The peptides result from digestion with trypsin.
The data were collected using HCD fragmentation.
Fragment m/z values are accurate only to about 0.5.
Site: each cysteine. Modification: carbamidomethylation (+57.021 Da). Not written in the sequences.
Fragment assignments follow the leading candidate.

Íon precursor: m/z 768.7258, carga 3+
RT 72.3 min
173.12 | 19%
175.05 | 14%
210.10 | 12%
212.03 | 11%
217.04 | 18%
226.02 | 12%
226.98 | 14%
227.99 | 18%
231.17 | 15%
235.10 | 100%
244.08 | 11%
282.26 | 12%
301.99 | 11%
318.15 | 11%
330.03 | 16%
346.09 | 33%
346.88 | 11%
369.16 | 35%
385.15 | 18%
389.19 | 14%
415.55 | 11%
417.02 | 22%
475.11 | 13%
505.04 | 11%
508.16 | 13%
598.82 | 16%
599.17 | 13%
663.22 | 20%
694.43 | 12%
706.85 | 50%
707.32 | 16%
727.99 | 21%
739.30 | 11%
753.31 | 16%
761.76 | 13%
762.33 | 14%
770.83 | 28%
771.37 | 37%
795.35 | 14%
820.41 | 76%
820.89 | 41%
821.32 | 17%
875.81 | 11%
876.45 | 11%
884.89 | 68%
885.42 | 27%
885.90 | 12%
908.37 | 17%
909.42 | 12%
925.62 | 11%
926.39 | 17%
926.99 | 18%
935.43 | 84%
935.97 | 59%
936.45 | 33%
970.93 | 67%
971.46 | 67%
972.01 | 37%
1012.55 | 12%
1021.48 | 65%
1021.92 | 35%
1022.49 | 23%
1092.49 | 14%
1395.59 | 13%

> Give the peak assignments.
y1 = 175.05, a2 = 235.10, b3-H2O = 346.09, y3 = 369.16, y10++ = 599.17, y11++ = 663.22, y5-NH3 = 694.43, y12++ = 706.85, y13++ = 771.37, y6-NH3 = 795.35, y14++ = 820.41, y15++ = 884.89, y7 = 925.62, y16++ = 935.43, y17++ = 970.93, y18-H2O++ = 1012.55, y18++ = 1021.48

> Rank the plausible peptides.
- DFTATEVQSESALLTWRPPR (0.99)